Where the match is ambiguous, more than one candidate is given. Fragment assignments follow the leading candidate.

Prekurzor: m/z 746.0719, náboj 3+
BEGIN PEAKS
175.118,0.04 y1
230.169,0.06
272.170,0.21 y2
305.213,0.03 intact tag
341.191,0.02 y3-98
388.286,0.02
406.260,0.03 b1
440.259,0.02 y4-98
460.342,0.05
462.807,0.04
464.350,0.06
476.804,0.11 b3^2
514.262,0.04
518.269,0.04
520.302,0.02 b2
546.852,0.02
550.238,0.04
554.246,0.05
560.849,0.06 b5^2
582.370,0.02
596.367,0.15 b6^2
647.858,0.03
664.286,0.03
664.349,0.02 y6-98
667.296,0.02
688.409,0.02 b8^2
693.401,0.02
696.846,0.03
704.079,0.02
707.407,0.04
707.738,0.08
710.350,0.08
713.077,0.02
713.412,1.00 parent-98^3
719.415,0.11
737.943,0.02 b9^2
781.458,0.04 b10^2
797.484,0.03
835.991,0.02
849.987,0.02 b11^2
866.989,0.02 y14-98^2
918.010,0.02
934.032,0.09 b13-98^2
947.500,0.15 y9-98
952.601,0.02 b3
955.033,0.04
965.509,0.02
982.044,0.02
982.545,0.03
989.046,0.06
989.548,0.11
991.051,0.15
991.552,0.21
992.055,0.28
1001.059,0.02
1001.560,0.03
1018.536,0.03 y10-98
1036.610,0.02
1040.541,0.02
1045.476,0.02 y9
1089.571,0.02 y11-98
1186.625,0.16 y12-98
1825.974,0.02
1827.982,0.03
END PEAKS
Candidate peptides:
  [TMTpro]-TNK[TMTpro]PAAPSVSHVS[Phospho]PR | 99%
PTMs: a TMTpro tag on the N-terminus, a TMTpro tag on K3 and phosphorylation on S13
Calculated monoisotopic mass: 2235.2022 Da
Precursor mass error: -3.7 ppm
Bond coverage: 11 of 14
Neutral mass: 2235.194 Da
Residues whose order the peaks leave open: P4-A5, P7-S8, V12-S13

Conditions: Experimental condition: fraction: 5. Proteolytic enzyme: trypsin. Fragmentation technique: HCD.